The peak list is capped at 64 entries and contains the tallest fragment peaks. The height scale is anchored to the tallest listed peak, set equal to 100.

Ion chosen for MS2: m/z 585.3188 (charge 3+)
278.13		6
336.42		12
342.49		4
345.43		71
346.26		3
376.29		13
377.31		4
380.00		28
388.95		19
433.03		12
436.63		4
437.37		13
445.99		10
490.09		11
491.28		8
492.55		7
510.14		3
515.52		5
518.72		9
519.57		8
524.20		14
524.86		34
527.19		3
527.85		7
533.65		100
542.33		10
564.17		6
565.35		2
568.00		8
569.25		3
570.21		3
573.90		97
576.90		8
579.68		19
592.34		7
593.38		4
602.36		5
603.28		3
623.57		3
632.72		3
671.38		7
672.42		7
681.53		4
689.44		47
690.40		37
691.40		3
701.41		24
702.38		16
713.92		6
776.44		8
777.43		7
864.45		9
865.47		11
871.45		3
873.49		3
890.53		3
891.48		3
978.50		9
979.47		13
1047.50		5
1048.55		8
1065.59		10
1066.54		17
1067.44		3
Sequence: [+229.1629]-SSPTVYNSPTDK[+229.1629] (confident, 99%)
Formula: C71[13C]8H126N16[15N]2O26
Share of listed intensity explained: 51%
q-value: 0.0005
Protein match: Transmembrane protein 209 (TMEM209, Q96SK2)
Location: 221-232
Precursor neutral mass: 1752.935 Da
Peak assignments: b8²⁺ at 533.65; y4²⁺ at 345.43; y4 at 689.44; b5 at 701.41; y5²⁺ at 388.95; parent-H2O³⁺ at 579.68; b8-H2O²⁺ at 524.20; y1 at 376.29; b6²⁺ at 433.03; b7²⁺ at 490.09; b8 at 1065.59; y6²⁺ at 445.99; b7 at 978.50; b6 at 864.45; y5 at 776.44; b8-NH3 at 1048.55; y8²⁺ at 576.90; y3 at 592.34; y4-H2O at 671.38; b8-H2O at 1047.50; b4 at 602.36; y3 iso1 at 593.38; y1 iso1 at 377.31; y7²⁺ at 527.19; y6-NH3 at 873.49; y6 at 890.53

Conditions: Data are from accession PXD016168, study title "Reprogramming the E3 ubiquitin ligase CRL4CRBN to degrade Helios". Sampled organism(s): Homo sapiens. Sample conditions: run type: fraction series; strain: Jurkat; material: cells; health: T-cell acute lymphoblastic leukemia cell line; time: 4 hours; tmt channels: vehicle (DMSO) x3, ALV1 1 µM, ALV2 1 µM; fraction: 4. Proteins were subjected to digestion with trypsin. Instrument = Orbitrap Fusion Lumos; fragmentation = CID. Fragment masses are of low resolution, good to about 0.5 m/z.